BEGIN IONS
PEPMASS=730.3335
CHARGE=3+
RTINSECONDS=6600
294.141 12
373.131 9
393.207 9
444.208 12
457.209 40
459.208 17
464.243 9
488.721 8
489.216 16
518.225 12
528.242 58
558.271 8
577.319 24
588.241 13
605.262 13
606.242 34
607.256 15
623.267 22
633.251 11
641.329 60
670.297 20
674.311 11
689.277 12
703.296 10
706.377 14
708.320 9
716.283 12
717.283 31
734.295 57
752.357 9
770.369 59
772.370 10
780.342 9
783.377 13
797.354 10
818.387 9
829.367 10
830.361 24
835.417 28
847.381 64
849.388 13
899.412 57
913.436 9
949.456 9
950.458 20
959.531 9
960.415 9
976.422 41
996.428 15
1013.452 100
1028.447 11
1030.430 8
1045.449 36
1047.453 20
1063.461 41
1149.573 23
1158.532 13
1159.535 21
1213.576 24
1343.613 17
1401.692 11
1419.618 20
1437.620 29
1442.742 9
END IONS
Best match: TDLEM(+15.99)QIESLNEELAYM(+15.99)K (confidence 0.99)
PTMs: oxidation on M5 and oxidation on M17 | Elemental formula: C92H149N21O36S2 | Error: -5.9 ppm | Explained intensity: 68% | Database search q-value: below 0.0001 | Measured neutral mass: 2187.979 Da | Residues whose order the peaks leave open: T1-E4, M17-K18
Matched peaks:
y2 294.141
NEE internal 373.131
ESLN internal 444.208
y3 457.209
b4 459.208
LEM(+15.99)Q internal 518.225
y4 528.242
b5 606.242
y5 641.329
b6-CH4SO 670.297
y6-CH4SO 706.377
b6-H2O 716.283
b6 734.295
y6-H2O 752.357
y6 770.369
y13-H2O++ 783.377
b7-H2O 829.367
b7-NH3 830.361
y7-CH4SO 835.417
b7 847.381
y7 899.412
y8-CH4SO 949.456
b8 976.422
y8-NH3 996.428
y8 1013.452
b9-H2O 1045.449
b9 1063.461
y10-CH4SO 1149.573
b10-H2O 1158.532
y10 1213.576
b12 1419.618

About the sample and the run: Biological source: Homo sapiens. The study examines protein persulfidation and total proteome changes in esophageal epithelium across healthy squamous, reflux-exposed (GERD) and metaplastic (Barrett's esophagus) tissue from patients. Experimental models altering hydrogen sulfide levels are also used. Biopsies lysed in HEN buffer with NBF-Cl; persulfidated proteins enriched (dimedone-based switch) or total proteome after methanol/chloroform precipitation; trypsin digestion, HLB desalting; nanoLC C18 gradient, timsTOF Pro 2 PASEF DDA; PEAKS Online. The sample: material: esophageal biopsy. Digestion enzyme: trypsin. The data come from timsTOF Pro 2.